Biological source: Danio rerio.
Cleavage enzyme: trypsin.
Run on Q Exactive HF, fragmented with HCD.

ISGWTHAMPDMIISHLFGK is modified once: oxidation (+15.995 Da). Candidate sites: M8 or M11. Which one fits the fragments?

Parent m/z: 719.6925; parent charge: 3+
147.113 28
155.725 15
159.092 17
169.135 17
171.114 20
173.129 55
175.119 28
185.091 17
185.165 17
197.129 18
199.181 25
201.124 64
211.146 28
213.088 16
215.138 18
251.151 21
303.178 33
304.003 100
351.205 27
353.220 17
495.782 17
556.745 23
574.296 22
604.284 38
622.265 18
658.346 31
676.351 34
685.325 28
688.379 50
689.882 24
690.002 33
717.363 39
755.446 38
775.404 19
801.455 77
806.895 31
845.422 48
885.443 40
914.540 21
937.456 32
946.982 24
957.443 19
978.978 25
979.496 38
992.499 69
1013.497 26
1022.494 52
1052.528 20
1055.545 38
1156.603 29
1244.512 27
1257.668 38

Putting the modification on M8 matches b10^2 at 556.745 and y11 at 1257.668; putting it on M11 does not. M8 bears the modification, and the peptide is ISGWTHAM(+15.99)PDMIISHLFGK.

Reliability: very high
Fragment matches: y1 at 147.113; y3 at 351.205; y6 at 688.379; y7 at 801.455; y8 at 914.540; y11 at 1257.668; y14^2 at 806.895; y17^2 at 978.978; y18^2 at 1022.494; b2 at 201.124; b10^2 at 556.745; b11^2 at 622.265; y17-CH4SO^2 at 946.982; y18-H2O^2 at 1013.497; a2 at 173.129; imm W at 159.092
Probable second peptide in the scan: ADNFFQLWDGAR [z=2] - y1 at 175.119; y3 at 303.178; y5 at 604.284; y7 at 845.422; y8 at 992.499